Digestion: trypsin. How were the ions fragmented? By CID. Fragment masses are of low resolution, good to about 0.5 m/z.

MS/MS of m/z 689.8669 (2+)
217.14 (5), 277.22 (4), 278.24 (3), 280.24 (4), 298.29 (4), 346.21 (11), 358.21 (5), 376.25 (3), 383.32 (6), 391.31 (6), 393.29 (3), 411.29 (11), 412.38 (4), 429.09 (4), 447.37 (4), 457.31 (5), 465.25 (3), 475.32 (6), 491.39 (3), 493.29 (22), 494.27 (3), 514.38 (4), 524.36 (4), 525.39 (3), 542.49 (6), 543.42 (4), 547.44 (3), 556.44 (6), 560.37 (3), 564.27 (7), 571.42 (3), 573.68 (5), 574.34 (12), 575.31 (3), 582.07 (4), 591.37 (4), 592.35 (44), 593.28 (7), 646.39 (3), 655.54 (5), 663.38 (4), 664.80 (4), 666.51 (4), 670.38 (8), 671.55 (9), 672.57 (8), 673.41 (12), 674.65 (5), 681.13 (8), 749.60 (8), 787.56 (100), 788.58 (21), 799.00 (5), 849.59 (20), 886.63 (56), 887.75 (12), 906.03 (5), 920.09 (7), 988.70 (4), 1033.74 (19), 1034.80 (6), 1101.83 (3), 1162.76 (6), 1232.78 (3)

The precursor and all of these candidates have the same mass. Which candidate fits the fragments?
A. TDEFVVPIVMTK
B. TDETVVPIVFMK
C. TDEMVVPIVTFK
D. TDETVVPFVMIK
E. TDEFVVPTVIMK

Answer: E
b and y ions with a match: 12 for A, 10 for B, 7 for C, 9 for D and 15 for E.

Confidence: 0.99
Annotation: 278.24 y_2, 391.31 y_3, 591.37 y_5, 787.56 y_7, 886.63 y_8, 1033.74 y_9, 1162.76 y_10, 217.14 b_2, 346.21 b_3, 493.29 b_4, 592.35 b_5, 988.70 b_9, 1232.78 b_11, 670.38 y_6-H2O, 671.55 y_6-NH3, 475.32 b_4-H2O, 574.34 b_5-H2O, 673.41 b_6-H2O, 465.25 a_4, 564.27 a_5, 663.38 a_6, 681.13 precursor-H2O 2+, 494.27 b_4 13C, 593.28 b_5 13C, 788.58 y_7 13C, 887.75 y_8 13C, 1034.80 y_9 13C